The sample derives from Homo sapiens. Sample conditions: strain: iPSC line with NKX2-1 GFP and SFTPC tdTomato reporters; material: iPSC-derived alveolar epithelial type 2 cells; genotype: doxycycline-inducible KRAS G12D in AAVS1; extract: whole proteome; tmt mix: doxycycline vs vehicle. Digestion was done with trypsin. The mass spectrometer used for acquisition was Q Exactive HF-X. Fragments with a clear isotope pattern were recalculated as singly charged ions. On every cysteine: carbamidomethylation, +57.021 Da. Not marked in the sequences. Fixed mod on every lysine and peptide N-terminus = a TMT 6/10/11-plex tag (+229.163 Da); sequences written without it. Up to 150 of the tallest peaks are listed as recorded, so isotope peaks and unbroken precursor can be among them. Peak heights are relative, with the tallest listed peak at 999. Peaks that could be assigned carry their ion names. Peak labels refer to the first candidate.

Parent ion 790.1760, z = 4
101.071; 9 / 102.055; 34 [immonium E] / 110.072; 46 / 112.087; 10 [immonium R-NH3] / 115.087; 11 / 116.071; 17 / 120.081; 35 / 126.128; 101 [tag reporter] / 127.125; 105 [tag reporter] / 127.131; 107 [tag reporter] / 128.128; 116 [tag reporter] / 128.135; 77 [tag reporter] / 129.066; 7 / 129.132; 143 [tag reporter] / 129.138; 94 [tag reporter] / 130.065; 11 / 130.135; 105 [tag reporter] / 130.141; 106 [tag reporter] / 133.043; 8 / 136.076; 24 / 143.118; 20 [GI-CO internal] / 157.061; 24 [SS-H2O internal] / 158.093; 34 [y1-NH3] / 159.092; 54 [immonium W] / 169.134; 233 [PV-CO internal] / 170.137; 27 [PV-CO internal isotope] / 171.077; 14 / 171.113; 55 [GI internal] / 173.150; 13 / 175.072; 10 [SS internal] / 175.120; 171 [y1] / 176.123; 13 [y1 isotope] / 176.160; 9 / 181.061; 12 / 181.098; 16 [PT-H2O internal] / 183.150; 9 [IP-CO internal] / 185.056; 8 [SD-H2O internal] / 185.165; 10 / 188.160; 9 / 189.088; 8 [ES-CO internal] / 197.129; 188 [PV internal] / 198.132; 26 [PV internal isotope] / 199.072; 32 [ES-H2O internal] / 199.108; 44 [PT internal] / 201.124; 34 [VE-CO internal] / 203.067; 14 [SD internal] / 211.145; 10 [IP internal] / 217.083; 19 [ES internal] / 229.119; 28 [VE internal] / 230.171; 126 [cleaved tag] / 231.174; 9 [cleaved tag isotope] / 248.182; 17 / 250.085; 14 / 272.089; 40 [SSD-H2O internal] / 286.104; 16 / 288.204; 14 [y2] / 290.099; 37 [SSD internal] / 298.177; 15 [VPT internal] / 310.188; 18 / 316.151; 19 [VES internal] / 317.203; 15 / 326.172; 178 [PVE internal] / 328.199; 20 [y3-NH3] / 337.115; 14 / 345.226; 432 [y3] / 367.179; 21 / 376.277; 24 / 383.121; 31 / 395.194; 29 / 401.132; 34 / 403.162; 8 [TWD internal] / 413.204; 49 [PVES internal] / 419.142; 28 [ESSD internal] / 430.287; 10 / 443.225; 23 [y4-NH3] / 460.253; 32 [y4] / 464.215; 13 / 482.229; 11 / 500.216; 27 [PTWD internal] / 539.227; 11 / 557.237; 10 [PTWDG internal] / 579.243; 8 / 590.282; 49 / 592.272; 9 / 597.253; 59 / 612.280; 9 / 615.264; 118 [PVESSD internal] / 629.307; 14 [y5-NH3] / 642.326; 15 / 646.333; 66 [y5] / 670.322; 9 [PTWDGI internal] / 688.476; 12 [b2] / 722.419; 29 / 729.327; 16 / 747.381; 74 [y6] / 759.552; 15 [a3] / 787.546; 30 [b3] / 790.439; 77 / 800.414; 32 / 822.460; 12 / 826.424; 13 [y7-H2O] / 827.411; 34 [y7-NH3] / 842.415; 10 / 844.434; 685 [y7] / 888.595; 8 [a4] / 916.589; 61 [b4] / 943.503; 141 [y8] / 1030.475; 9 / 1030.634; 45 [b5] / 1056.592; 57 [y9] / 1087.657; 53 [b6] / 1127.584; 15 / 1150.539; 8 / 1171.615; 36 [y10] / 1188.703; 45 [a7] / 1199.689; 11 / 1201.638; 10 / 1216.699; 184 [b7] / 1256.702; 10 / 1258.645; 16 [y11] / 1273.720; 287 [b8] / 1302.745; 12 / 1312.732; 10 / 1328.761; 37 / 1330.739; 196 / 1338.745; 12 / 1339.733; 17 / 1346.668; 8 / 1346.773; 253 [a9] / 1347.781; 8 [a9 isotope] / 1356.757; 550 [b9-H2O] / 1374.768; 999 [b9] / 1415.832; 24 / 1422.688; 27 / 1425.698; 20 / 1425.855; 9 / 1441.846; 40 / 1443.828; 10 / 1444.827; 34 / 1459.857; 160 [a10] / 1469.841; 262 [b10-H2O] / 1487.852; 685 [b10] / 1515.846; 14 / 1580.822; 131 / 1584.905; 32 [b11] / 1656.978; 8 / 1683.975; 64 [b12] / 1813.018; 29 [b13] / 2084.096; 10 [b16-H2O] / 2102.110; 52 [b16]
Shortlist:
1) TKVENGEGTIPVESSDIVPTWDGIR - 99%
Mods: only the fixed ones
Theoretical neutral mass: 3156.6709 Da
Precursor mass error: +1.3 ppm
Share of listed intensity explained: 85%
Bond coverage: 23 of 24
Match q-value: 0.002
Protein: Double-stranded RNA-specific adenosine deaminase (ADAR, P55265)
Position in protein: 1002-1026
Protein's organism: Homo sapiens
Order not fixed by the main ion series: T1-K2